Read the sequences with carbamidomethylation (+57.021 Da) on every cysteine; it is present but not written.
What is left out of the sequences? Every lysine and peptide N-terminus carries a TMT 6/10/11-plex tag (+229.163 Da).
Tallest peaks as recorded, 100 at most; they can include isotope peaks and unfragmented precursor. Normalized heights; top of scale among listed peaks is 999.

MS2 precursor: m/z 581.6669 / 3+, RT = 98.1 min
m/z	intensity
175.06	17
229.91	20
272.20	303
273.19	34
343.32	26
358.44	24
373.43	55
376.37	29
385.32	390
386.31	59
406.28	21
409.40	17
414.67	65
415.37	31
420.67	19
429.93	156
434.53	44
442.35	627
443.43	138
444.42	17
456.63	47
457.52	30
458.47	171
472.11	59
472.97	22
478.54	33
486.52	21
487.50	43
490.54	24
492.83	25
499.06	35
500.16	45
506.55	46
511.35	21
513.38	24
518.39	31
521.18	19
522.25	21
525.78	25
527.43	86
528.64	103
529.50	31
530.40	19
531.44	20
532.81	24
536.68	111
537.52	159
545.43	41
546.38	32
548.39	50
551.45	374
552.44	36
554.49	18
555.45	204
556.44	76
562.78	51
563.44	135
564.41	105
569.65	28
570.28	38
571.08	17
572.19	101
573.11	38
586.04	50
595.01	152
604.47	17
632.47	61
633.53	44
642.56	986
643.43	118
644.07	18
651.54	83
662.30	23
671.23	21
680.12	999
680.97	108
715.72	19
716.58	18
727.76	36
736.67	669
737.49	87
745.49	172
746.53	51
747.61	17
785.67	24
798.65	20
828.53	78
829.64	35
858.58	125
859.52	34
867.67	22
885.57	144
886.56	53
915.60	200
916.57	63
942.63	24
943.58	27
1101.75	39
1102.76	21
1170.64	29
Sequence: AAMELLGWSIGLPR
Est. probability: 99%
Modifications: only the fixed ones | Molecular formula: C77[13C]4H132N19[15N]O20S | Mass error: +2.1 ppm | Explained intensity: 70% | Bonds covered: 9 of 13 | From protein: 4-hydroxy-tetrahydrodipicolinate synthase (dapA, Q31M42) | Protein positions: 260-273 | Precursor neutral mass: 1741.979 Da | Residues whose order the peaks leave open: A1-E4, P13-R14
Annotated peaks: y2+ = 272.20, y3+ = 385.32, y3+ 13C = 386.31, b6++ = 429.93, y4+ = 442.35, b7++ = 458.47, y5-H2O+ = 537.52, b8++ = 551.45, y5+ = 555.45, b9++ = 595.01, b4+ = 632.47, y6+ = 642.56, y6+ 13C = 643.43, b10++ = 651.54, b11++ = 680.12, b12++ = 736.67, b5+ = 745.49, b5+ 13C = 746.53, y7+ = 828.53, y7+ 13C = 829.64, b6+ = 858.58, b6+ 13C = 859.52, y8+ = 885.57, y8+ 13C = 886.56, b7+ = 915.60, b7+ 13C = 916.57, b8+ = 1101.75, b8+ 13C = 1102.76, b9-H2O+ = 1170.64

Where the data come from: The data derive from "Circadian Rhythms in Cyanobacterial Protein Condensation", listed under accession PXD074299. The sample is from Synechococcus elongatus PCC 7942 = FACHB-805. Recorded for this sample: strain: PCC 7942; time: dusk; extract: insoluble pellet fraction. The enzyme used for digestion was trypsin. Instrument = Orbitrap Fusion Lumos; fragmentation = CID. MS2 resolution: low (0.5 m/z tolerance).